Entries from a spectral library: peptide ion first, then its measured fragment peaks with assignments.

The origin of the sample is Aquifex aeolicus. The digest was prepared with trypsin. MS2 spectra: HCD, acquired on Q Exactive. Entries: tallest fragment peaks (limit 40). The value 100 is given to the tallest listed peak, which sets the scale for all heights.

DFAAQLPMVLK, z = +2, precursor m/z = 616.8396
• (175.087, 8%)
• (175.119, 14%)
• (185.164, 6%)
• (197.128, 10%)
• (199.180, 10%)
• (200.103, 7%) [int(AQ)]
• (201.123, 6%)
• (215.139, 8%)
• (229.099, 6%) [int(PM)]
• (233.129, 9%)
• (235.108, 100%) [a2]
• (243.134, 5%)
• (260.196, 8%) [y2]
• (263.102, 66%) [b2]
• (271.140, 8%) [int(AAQ)]
• (304.162, 6%)
• (328.169, 14%) [int(PMV)]
• (334.140, 38%) [b3]
• (359.265, 6%) [y3]
• (376.150, 10%)
• (405.177, 5%) [b4]
• (417.246, 11%)
• (441.252, 10%) [int(LPMV)]
• (516.313, 11%)
• (532.272, 6%)
• (587.359, 51%) [y5]
• (688.404, 17%)
• (700.444, 27%) [y6]
• (803.423, 22%)
• (811.477, 14%) [y7-NH3]
• (828.500, 17%) [y7]
• (865.459, 6%)
• (879.461, 5%)
• (880.468, 6%)
• (892.502, 6%)
• (899.536, 28%) [y8]
• (966.487, 13%)
• (970.571, 27%) [y9]
• (1063.544, 12%)
• (1064.532, 9%)
Est. probability: 99%

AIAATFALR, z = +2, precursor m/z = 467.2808
• (155.664, 3%)
• (157.134, 74%) [a2]
• (158.093, 4%) [y1-NH3]
• (159.077, 4%)
• (159.091, 4%)
• (162.055, 6%)
• (173.126, 3%)
• (175.119, 21%) [y1]
• (185.128, 35%) [b2]
• (187.128, 6%)
• (187.144, 82%)
• (197.127, 4%)
• (199.181, 3%)
• (201.124, 4%)
• (203.102, 3%)
• (207.111, 4%)
• (207.164, 3%)
• (215.139, 11%)
• (244.130, 5%) [int(AAT)]
• (256.166, 12%) [b3]
• (277.155, 3%)
• (417.244, 6%)
• (450.025, 3%)
• (454.903, 4%)
• (455.837, 3%)
• (483.236, 5%)
• (506.309, 12%) [y4]
• (603.323, 14%)
• (607.352, 18%) [y5]
• (658.388, 7%)
• (678.393, 21%) [y6]
• (700.344, 10%)
• (701.336, 5%)
• (717.366, 53%)
• (749.429, 100%) [y7]
• (749.562, 5%)
• (832.418, 6%)
Est. probability: 99%